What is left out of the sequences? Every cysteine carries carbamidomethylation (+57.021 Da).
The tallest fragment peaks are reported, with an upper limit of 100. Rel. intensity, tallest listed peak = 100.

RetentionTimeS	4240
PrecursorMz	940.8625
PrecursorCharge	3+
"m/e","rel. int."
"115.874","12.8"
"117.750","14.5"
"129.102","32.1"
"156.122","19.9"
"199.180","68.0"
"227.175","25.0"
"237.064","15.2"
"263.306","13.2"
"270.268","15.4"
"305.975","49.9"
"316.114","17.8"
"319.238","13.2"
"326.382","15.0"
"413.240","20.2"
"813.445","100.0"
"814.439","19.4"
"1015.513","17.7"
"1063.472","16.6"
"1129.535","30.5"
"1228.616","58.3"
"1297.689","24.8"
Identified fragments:
199.180 a2
227.175 b2
316.114 int. ADE
413.240 b4
813.445 y7
1015.513 y9
1228.616 y11
Proposed peptide: ILADEALKLGILDKVVNSDPVEEAIR - 0.60
Precursor neutral mass: 2819.566 Da

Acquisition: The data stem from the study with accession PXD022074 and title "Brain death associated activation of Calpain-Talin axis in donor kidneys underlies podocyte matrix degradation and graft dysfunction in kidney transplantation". Sample origin: Homo sapiens. Cleaved with trypsin. What were the spectra measured on? Q Exactive HF.